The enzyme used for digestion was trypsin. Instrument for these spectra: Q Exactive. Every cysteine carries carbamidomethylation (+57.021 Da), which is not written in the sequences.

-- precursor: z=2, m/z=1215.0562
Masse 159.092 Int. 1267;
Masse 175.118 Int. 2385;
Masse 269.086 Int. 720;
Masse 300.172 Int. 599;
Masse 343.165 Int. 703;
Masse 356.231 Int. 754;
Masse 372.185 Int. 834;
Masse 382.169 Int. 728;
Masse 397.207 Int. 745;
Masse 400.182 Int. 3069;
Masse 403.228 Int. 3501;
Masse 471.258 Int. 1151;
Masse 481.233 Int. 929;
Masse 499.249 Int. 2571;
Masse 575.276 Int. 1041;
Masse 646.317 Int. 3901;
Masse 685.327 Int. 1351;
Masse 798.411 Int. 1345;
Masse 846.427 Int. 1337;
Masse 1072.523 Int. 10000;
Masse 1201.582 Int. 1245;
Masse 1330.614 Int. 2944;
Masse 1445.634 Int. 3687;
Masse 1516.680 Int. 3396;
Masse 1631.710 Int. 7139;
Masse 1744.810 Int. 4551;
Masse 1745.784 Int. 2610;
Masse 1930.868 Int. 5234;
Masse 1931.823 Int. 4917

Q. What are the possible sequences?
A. DGGLGVWLDADEEPESIAGDLDR, confident

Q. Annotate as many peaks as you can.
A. 1072.523 is y10 | 1631.710 is y15 | 1930.868 is y17 | 1744.810 is y16 | 646.317 is y6 | 1445.634 is y13 | 403.228 is y3 | 1516.680 is y14 | 400.182 is b5 | 1330.614 is y12 | 499.249 is b6 | 175.118 is y1 | 685.327 is b7 | 798.411 is b8 | 846.427 is y8 | 159.092 is imm(W) | 1201.582 is y11 | 471.258 is a6 | 575.276 is y5 | 481.233 is b6-H2O | 372.185 is a5 | 382.169 is b5-H2O | 343.165 is b4 | 300.172 is internal-WL

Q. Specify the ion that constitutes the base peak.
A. m/z 1072.523 is identified as y10, representing the last 10 residues (PESIAGDLDR), charge 1+.